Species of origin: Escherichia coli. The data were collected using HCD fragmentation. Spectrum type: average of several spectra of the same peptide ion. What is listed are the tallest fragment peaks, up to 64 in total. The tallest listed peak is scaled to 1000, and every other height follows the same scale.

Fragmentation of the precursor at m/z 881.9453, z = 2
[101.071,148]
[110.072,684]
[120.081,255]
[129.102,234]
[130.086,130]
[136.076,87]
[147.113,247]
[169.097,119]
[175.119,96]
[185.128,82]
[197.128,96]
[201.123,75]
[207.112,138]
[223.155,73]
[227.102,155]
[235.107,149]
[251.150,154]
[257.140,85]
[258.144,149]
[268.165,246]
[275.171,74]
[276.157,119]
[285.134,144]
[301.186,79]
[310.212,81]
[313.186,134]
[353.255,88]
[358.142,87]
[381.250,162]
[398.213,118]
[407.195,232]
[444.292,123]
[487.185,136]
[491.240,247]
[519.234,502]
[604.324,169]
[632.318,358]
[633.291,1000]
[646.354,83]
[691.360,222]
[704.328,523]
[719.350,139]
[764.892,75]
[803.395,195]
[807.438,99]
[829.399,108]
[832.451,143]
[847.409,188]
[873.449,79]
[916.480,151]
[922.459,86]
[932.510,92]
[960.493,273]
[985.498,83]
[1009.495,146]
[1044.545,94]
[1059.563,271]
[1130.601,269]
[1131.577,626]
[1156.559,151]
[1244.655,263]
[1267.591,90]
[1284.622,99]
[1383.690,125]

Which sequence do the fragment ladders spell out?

The neutral mass is 1761.876 Da for the 2+ precursor at m/z 881.9453.

The y ions, taken from the C-terminus, build up from water plus a proton (19.018):
y1 147.113: +128.095 = K
y2 276.157: +129.044 = E
y3 407.195: +131.038 = M
y5 633.291: +226.096 = perhaps E + P (order unknown)
y6 704.328: +71.037 = A
y7 803.395: +99.067 = V
y8 916.480: +113.085 = L/I
y9 1044.545: +128.065 = Q
y10 1131.577: +87.032 = S
y11 1244.655: +113.078 = L/I
Subtract the last y ion from the whole peptide (MH+): 518.23 = a gap of unknown composition

b ions in order from the N-terminus, measured from a proton (1.007):
b2 235.107: +234.100 = perhaps A + Y, or F + S, or H + P (order unknown)
b4 519.234: +284.127 = perhaps F + H (order unknown)
b5 632.318: +113.084 = L/I
b6 719.350: +87.032 = S
b7 847.409: +128.059 = Q
b8 960.493: +113.084 = L/I
b9 1059.563: +99.070 = V
b10 1130.601: +71.038 = A

These steps get as far as <234.100><284.127>LSQLVA<226.096>MEK, leaving the gaps open. Any L could be I.

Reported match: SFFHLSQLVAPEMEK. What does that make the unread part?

- SF: calculated 234.100, observed 234.100
- FH: calculated 284.127, observed 284.127
- PE: calculated 226.095, observed 226.096
Peptide mass: 1761.876 Da (calculated).

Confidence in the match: high, 99%
Annotation:
147.113,y1
276.157,y2
407.195,y3
633.291,y5
704.328,y6
803.395,y7
916.480,y8
1044.545,y9
1131.577,y10
1244.655,y11
691.360,y12++
764.892,y13++
235.107,b2
519.234,b4
632.318,b5
719.350,b6
847.409,b7
960.493,b8
1059.563,b9
1130.601,b10
129.102,y1-H2O
130.086,y1-NH3
258.144,y2-H2O
829.399,b7-H2O
207.112,a2
491.240,a4
604.324,a5
932.510,a8
169.097,internal AP
201.123,internal LS
223.155,internal HL-CO
227.102,internal PE
251.150,internal HL
257.140,internal FH-CO
268.165,internal VAP
285.134,internal FH
358.142,internal PEM
381.250,internal LVAP
398.213,internal FHL
487.185,internal PEME
101.071,immonium Q
110.072,immonium H
120.081,immonium F